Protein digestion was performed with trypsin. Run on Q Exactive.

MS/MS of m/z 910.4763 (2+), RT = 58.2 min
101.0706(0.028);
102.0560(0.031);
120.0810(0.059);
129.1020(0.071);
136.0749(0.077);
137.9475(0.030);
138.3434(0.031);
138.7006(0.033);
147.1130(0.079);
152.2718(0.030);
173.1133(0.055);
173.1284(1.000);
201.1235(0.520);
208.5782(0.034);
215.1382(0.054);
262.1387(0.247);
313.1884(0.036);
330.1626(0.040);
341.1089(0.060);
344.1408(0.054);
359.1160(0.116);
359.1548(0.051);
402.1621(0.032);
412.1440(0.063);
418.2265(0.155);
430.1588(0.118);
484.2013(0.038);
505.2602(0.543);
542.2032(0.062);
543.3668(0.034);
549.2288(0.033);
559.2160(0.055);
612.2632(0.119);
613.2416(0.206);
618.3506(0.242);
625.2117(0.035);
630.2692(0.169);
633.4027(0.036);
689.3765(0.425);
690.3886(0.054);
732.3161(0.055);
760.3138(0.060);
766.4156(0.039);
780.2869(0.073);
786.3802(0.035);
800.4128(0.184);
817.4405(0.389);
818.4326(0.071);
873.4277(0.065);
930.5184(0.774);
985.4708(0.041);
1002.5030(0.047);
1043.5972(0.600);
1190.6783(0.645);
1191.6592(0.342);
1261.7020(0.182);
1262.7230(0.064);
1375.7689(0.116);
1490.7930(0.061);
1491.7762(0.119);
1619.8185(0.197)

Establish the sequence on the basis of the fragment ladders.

Given a precursor m/z of 910.4763 and a charge of 2+, the neutral mass equals 1818.938 Da.

y series | from C-terminus | start H2O + H+ (19.018):
y1 147.1130: +128.0952 = K
y2 262.1387: +115.0257 = D
y? 418.2265: +156.0878 = a gap (could be R, or G + V, in either order)
y? 505.2602: +87.0337 = S
y? 618.3506: +113.0904 = L/I
y? 689.3765: +71.0259 = A
y? 817.4405: +128.0640 = Q
y? 930.5184: +113.0779 = L/I
y? 1043.5972: +113.0788 = L/I
y? 1190.6783: +147.0811 = F
y? 1261.7020: +71.0237 = A
y? 1619.8185: +358.1165 = an unread stretch
Delta (MH+ - last y): 200.13 = a gap (could be L/I + S, or T + V, in either order)

b ladder from the N-terminus, baseline proton = 1.007:
b2 201.1235: +200.1162 = a gap (could be L/I + S, or T + V, in either order)
b3 330.1626: +129.0391 = E
b? 630.2692: +300.1066 = a gap (could be H + Y, or N + W, in either order)

The complement of y 1261.7020 lies 229.09 from b 330.1626: a gap (could be D + N, or Q + T, in either order)

Putting the steps together: <200.1162>E<229.09>AFLLQALS<156.0878>DK. This is not a full sequence. Each L may be isoleucine.

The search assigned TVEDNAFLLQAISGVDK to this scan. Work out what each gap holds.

The gap of 200.1162 is TV, calculated 200.116.
The gap of 229.09 is DN, calculated 229.070.
The gap of 156.0878 is GV, calculated 156.090.
Total: 1818.936 Da calculated, 1818.938 Da from the precursor.

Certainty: firm
Assigned peaks:
147.1130	y1
262.1387	y2
418.2265	y4
505.2602	y5
618.3506	y6
689.3765	y7
817.4405	y8
930.5184	y9
1043.5972	y10
1190.6783	y11
1261.7020	y12
1375.7689	y13
1490.7930	y14
1619.8185	y15
201.1235	b2
330.1626	b3
630.2692	b6
129.1020	y1-H2O
800.4128	y8-NH3
542.2032	b5-NH3
612.2632	b6-H2O
613.2416	b6-NH3
760.3138	b7-NH3
173.1284	a2
313.1884	int(LQA)
341.1089	int(EDN-H2O)
359.1160	int(EDN)
359.1548	int(SGVD)
101.0706	Imm-Q
102.0560	Imm-E
120.0810	Imm-F